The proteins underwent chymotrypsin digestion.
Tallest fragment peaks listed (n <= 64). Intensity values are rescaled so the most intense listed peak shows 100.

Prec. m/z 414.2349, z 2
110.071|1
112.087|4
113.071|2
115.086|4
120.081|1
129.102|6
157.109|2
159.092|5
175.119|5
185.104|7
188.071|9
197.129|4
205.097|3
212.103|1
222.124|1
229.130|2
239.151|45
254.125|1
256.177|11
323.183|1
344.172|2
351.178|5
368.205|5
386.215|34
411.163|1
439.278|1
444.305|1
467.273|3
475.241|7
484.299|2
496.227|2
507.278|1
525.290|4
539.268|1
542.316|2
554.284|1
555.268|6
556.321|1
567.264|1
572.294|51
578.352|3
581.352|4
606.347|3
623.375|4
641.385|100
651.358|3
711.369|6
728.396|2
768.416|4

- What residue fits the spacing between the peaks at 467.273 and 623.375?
  The observed gap, 156.102, agrees with the residue mass of arginine (R), 156.101.

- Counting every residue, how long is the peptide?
  Its length is 7 residues.

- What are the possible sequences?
  VRPGGRW 99%

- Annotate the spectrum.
  * 205.097 = y1
* 475.241 = y4
* 572.294 = y5
* 728.396 = y6
* 256.177 = b2
* 467.273 = b5
* 623.375 = b6
* 344.172 = y2-NH3
* 555.268 = y5-NH3
* 711.369 = y6-NH3
* 239.151 = b2-NH3
* 606.347 = b6-NH3
* 439.278 = a5
* 212.103 = internal PGG
* 368.205 = internal RPGG
* 112.087 = imm. R-NH3
* 159.092 = imm. W

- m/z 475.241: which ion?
  m/z: 475.241 | Ion: y4 | Description: the last 4 residues (GGRW), charge 1+